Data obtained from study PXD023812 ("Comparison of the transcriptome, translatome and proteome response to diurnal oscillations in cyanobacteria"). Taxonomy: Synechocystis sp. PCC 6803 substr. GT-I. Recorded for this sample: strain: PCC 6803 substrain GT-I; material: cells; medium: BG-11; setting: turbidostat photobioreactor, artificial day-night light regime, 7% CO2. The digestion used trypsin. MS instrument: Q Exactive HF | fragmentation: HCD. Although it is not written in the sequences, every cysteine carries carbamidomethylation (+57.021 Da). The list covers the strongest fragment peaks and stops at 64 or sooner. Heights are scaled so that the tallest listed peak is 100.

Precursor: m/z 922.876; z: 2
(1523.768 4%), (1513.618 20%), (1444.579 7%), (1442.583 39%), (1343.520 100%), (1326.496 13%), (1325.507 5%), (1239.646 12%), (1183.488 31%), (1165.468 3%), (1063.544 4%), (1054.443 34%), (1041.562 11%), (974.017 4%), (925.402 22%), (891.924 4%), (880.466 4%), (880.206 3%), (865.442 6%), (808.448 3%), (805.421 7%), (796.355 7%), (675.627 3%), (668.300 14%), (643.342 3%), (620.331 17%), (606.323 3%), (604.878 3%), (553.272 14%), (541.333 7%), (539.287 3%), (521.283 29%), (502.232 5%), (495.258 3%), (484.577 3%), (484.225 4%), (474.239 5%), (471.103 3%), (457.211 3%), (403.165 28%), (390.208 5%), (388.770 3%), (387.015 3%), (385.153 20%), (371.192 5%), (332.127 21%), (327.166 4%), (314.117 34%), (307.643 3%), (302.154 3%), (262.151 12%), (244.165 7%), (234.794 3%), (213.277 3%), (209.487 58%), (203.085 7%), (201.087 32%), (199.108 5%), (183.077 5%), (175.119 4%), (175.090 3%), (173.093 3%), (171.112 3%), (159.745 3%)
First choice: EAMAVCEQ(+0.98)EQDYQSR [near certain, 99%]
Modifications: deamidation on Q8
Theoretical neutral mass: 1843.7353 Da
Explained intensity: 67%
Bond coverage: 13 of 14
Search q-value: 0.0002
Species: Synechocystis sp.
Neutral mass: 1843.737 Da
Fragment matches:
- 171.112: int. AV
- 173.093: a2+
- 175.090: int. AM-CO
- 175.119: y1+
- 183.077: b2-H2O+
- 201.087: b2+
- 203.085: int. AM
- 262.151: y2+
- 302.154: int. MAV
- 314.117: b3-H2O+
- 332.127: b3+
- 385.153: b4-H2O+
- 390.208: y3+
- 403.165: b4+
- 474.239: a5+
- 484.225: b5-H2O+
- 502.232: b5+
- 553.272: y4+
- 668.300: y5+
- 796.355: y6+
- 925.402: y7+
- 1054.443: y8+
- 1165.468: y9-H2O+
- 1183.488: y9+
- 1325.507: y10-H2O+
- 1326.496: y10-NH3+
- 1343.520: y10+
- 1442.583: y11+
- 1513.618: y12+